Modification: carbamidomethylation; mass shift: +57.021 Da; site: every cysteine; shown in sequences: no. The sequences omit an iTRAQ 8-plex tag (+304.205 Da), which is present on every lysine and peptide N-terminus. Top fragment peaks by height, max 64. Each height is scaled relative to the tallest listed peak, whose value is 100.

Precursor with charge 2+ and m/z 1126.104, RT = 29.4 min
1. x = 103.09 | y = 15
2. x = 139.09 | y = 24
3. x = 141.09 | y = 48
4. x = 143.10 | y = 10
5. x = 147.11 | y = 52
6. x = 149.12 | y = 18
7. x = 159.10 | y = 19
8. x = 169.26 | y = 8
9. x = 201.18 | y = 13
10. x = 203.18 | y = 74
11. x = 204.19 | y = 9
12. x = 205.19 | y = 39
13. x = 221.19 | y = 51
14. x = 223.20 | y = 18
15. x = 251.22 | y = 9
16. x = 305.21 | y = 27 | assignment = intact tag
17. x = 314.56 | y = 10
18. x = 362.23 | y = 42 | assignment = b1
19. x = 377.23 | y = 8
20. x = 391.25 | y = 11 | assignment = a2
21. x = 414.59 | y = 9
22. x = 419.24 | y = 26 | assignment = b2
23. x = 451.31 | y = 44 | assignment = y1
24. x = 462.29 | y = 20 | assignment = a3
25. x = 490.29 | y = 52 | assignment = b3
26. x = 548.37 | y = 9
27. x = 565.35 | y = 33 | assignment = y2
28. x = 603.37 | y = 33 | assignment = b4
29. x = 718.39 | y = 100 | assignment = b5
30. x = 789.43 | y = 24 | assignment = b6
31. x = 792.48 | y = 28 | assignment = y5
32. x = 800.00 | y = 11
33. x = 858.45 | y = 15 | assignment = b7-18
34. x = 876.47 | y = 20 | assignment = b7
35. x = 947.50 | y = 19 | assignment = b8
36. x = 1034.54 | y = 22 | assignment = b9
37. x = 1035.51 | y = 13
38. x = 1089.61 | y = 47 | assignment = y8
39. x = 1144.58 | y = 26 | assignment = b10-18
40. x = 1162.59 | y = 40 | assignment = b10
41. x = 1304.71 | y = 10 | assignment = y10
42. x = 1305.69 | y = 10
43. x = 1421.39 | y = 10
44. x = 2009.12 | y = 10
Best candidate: GGALDASASQPAEGGINK, 99%
Calculated monoisotopic mass: 2250.2065 Da
Matched intensity: 56%
Backbone bonds with an ion: 13 of 17
Source protein: Putative von Willebrand factor A domain-containing protein 7 (C7M84_010982, A0A3R7NYX3)
Peptide ends: one end was not made by the enzyme
Order taken from the database: P11-E13, G14-I16

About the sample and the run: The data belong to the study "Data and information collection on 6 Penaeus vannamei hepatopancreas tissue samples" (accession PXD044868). The sample was obtained from Penaeus vannamei. Sample conditions: material: hepatopancreas; treatment: white spot syndrome virus infection; time: 12 h post infection. For digestion, trypsin was used. The spectra were recorded on Q Exactive HF.